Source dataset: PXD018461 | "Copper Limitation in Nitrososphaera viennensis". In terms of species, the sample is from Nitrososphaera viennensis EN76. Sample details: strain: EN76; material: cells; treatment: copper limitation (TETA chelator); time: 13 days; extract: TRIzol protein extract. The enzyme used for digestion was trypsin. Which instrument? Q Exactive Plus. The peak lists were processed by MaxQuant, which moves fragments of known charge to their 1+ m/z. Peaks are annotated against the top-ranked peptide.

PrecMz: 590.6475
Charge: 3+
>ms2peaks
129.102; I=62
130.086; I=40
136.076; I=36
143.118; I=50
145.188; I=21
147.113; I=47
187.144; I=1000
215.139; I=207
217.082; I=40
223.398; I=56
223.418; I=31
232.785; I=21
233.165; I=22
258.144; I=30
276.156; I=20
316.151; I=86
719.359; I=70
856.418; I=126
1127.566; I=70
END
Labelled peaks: a2 at 187.144; b2 at 215.139; y8 at 856.418; int TDV at 316.151; y7 at 719.359; y11 at 1127.566; y1-H2O at 129.102; y1 at 147.113; y1-NH3 at 130.086; int TD at 217.082; y2-H2O at 258.144; y2 at 276.156
Call: TLTDVISALHGGDITEK
Conf.: 0.90
PTMs: none
Chemical formula: C76H128N20O28
Monoisotopic mass: 1768.9207 Da
Error: -0.0 ppm
Cleavages seen: 6 of 16
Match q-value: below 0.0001
Source protein: Putative transcriptional regulator (NVIE_001130, A0A060HFZ8)
Position in protein: 523-539
Neutral mass: 1768.921 Da
Residues whose order the peaks leave open: T1-L2, T3-I6, S7-L9, G11-T15